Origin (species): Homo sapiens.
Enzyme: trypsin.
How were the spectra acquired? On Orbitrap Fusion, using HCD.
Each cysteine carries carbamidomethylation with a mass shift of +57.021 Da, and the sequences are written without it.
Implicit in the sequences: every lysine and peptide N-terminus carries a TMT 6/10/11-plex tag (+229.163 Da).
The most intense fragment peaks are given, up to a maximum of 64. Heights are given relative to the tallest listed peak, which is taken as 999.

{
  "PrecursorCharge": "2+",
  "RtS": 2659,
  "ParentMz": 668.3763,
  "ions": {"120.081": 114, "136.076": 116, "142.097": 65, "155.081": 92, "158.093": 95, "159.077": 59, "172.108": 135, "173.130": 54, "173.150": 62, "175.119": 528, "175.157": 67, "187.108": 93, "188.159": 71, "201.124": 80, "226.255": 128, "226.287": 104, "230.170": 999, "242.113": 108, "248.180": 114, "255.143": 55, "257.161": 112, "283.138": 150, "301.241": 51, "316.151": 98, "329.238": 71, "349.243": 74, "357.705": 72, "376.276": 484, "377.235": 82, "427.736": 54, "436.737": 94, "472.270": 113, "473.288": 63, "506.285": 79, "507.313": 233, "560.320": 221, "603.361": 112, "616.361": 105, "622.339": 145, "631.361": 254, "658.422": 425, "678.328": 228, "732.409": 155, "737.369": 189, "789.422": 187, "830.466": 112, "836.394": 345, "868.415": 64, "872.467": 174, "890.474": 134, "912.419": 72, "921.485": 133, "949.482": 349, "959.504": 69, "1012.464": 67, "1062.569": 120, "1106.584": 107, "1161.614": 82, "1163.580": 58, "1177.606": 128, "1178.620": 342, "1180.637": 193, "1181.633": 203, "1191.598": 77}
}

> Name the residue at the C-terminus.
That is arginine (R).

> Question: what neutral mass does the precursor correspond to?
1334.738 Da, the result of (m/z minus 1.00728) times 2.

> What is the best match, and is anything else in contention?
FEGDTGLIVR
Probability correct: 99%

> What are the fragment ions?
230.17 cleaved tag; 175.12 y1; 658.42 y6; 949.48 b7; 836.39 b6; 678.33 b4; 921.49 a7; 1062.57 b8; 120.08 imm. F; 257.16 y2-NH3; 830.47 y8; 158.09 y1-NH3; 1161.61 b9; 377.24 b1; 506.29 b2; 349.24 a1; 959.50 y9

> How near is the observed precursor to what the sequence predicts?
Theoretical m/z 668.3771; mass error -1.2 ppm.

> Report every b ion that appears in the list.
b1, b2, b4, b6, b7, b8 and b9.

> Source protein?
Transcription elongation factor SPT5 (SUPT5H, O00267), residues 485 to 494.

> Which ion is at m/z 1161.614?
The ion b9 gives the peak at m/z 1161.614; it corresponds to the first 9 residues (FEGDTGLIV), charge 1+.